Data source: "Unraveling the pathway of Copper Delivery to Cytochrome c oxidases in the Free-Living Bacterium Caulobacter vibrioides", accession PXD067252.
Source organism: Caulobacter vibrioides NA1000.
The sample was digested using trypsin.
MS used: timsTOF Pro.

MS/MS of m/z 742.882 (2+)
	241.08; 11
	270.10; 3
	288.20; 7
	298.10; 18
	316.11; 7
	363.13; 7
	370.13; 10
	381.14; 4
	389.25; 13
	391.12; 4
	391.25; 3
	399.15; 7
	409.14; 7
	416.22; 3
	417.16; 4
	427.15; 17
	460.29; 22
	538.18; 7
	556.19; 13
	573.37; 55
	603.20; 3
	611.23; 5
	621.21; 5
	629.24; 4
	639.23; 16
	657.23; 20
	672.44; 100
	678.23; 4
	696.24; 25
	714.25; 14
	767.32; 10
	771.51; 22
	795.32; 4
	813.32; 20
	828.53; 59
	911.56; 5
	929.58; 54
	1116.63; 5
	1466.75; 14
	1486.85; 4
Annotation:
y2 +IR: 288.20
y3 +T: 389.25
y4 +A: 460.29
y5 +L: 573.37
y6 +V: 672.44
y7 +V: 771.51
y8 +G: 828.53
y9 +T: 929.58
b2 +[Glu->pyro-Glu]-EE: 241.08
b3 +E: 370.13
b4 +G: 427.15
b5 +E: 556.19
b6 +T: 657.23
b7 +G: 714.25
b8 +V: 813.32
y9-H2O: 911.56
b4-H2O: 409.14
b5-H2O: 538.18
b6-H2O: 639.23
b7-H2O: 696.24
b8-H2O: 795.32
a4: 399.15
a6: 629.24
internal EEG-H2O: 298.10
internal EEG: 316.11
internal EGET: 417.16
Sequences that fit:
1. [Glu->pyro-Glu]-EEEGETGVVLATIR - likely
Precursor neutral mass: 1483.749 Da